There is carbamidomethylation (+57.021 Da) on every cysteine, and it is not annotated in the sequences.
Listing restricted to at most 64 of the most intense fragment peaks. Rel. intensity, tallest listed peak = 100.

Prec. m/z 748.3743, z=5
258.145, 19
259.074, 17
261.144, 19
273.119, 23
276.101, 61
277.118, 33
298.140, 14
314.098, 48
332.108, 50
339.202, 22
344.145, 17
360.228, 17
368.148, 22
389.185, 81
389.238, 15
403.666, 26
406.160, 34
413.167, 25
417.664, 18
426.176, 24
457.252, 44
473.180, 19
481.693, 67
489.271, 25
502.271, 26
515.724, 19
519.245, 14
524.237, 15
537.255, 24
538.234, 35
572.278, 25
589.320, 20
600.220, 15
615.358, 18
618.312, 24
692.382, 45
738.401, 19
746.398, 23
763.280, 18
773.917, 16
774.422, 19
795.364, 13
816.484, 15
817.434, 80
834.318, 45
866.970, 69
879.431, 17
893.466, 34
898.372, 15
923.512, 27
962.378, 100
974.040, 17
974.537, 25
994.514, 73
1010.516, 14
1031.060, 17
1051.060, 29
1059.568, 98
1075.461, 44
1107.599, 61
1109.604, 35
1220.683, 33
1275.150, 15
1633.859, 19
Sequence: SNNHM(ox)YAQIIDDTVGNTLVSASTLDKDVKAELEK via the M+2 peak
ID confidence: fairly confident, 85%
Other possibilities: SNNHM(ox)YAQIIDDTVGN(deam)TLVSASTLDKDVKAELEK via the M+1 peak - doubtful, 5%
Modifications: oxidation on M5
Calculated mass: 3734.8309 Da
Protein match: Large ribosomal subunit protein uL18 (rplR, C7GCY8)
Precursor neutral mass: 3736.835 Da (M+2 peak)
Marked peaks (first sequence): y2-H2O (258.145); internal GNT (273.119); internal DDT-H2O (314.098); internal DDT (332.108); internal IDD (344.145); y3 (389.238); b7++ (417.664); y8-H2O++ (457.252); b8-NH3++ (473.180); b8++ (481.693); b9++ (538.234); y5 (589.320); b5 (600.220); y13++ (738.401); b6 (763.280); y14++ (773.917); y14++ iso1 (774.422); y7 (816.484); y15++ (817.434); b7 (834.318); y16++ (866.970); y17++ (923.512); b8 (962.378); y18++ (974.040); y18++ iso1 (974.537); y19++ (1031.060); y20-NH3++ (1051.060); y20++ (1059.568); b9 (1075.461); y15 (1633.859)

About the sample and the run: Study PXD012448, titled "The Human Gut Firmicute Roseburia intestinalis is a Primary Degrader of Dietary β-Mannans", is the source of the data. Sample organism: Roseburia intestinalis L1-82. Sample details: strain: L1-82; genome: PRJNA30005; medium: YCFA with 0.5% glucose; time: mid-exponential phase. The enzyme used for digestion was trypsin. Instrument = Q Exactive; fragmentation = HCD.